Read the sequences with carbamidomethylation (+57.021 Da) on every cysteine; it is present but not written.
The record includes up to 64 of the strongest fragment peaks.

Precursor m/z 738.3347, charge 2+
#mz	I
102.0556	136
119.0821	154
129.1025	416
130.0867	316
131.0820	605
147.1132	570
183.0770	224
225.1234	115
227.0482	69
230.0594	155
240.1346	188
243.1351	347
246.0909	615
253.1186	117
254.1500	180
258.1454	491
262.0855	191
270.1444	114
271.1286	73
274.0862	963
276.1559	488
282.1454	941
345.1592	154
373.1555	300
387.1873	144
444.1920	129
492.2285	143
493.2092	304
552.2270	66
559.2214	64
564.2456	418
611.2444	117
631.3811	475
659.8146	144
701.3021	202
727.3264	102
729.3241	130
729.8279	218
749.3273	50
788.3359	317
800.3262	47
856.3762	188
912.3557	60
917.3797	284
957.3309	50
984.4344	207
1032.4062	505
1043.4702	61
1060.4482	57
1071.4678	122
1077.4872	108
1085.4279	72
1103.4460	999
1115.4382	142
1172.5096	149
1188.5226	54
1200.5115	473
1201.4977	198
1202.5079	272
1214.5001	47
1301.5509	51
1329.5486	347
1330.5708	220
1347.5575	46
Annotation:
- 102.0556: imm(E)
- 129.1025: y1-H2O
- 130.0867: y1-NH3
- 147.1132: y1
- 243.1351: a2
- 253.1186: b2-H2O
- 258.1454: y2-H2O
- 271.1286: b2
- 276.1559: y2
- 387.1873: y3-H2O
- 492.2285: y4
- 659.8146: y11(2+)
- 729.3241: p-H2O(2+)
- 729.8279: p-NH3(2+)
- 749.3273: y6
- 856.3762: b7
- 984.4344: b8
- 1043.4702: a9
- 1060.4482: y9-NH3
- 1071.4678: b9
- 1077.4872: y9
- 1172.5096: a10
- 1188.5226: y10-NH3
- 1200.5115: b10
- 1301.5509: a11
- 1329.5486: b11
Top hit: [Acetyl]-DLQGRDEQSEEK (70%)

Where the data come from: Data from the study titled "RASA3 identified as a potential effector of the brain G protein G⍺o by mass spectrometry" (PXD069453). organism=Mus musculus. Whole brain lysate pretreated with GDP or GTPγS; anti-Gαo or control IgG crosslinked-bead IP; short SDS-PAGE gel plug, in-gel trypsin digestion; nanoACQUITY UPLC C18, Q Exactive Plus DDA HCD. Recorded for this sample: material: whole brain lysate immunoprecipitate; treatment: control IgG IP; extract: gel plug in-gel tryptic digest. The proteins underwent trypsin digestion. Recorded on Q Exactive Plus.